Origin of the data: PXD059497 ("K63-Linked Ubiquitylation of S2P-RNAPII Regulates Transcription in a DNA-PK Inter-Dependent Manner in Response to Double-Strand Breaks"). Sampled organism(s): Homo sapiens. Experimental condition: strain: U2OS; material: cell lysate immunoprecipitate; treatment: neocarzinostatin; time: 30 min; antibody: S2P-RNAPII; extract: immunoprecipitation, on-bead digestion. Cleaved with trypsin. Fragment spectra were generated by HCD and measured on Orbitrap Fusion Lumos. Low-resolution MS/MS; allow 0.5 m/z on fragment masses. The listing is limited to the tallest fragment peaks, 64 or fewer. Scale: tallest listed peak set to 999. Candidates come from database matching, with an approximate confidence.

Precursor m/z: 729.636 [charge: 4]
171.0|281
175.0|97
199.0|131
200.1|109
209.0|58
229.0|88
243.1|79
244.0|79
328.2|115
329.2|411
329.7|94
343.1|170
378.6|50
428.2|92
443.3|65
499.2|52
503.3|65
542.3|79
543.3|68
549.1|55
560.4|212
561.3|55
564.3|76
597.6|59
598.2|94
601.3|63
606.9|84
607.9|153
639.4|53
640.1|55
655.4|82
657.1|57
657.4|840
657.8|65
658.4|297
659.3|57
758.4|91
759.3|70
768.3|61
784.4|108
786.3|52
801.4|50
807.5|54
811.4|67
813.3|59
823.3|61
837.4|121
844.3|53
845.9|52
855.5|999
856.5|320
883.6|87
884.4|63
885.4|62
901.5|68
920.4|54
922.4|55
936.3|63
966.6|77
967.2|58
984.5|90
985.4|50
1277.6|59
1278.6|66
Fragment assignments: {"175.0": "y1", "328.2": "b3", "329.2": "y6++", "428.2": "y8++", "443.3": "b4", "503.3": "y4", "560.4": "y5", "561.3": "y5 M+1", "639.4": "y6-H2O", "655.4": "b6", "657.4": "y6", "758.4": "y7", "784.4": "b7", "855.5": "y8", "856.5": "y8 M+1", "883.6": "b8", "884.4": "b8 M+1", "984.5": "y9", "985.4": "y9 M+1"}
Proposed peptide: AKQDVIEVIEKAHNNELEPTPGNTLR
Match probability: 0.99
PTMs: none | Theoretical neutral mass: 2914.5148 Da | Explained intensity: 51% | Bond coverage: 12 of 25 | From protein: DNA-directed RNA polymerase II subunit RPB1 (POLR2A, P24928) | Position in protein: 709-734 | Organism: Homo sapiens | Residues whose order the peaks leave open: A1-Q3, V5-I6, I9-L17, N23-L25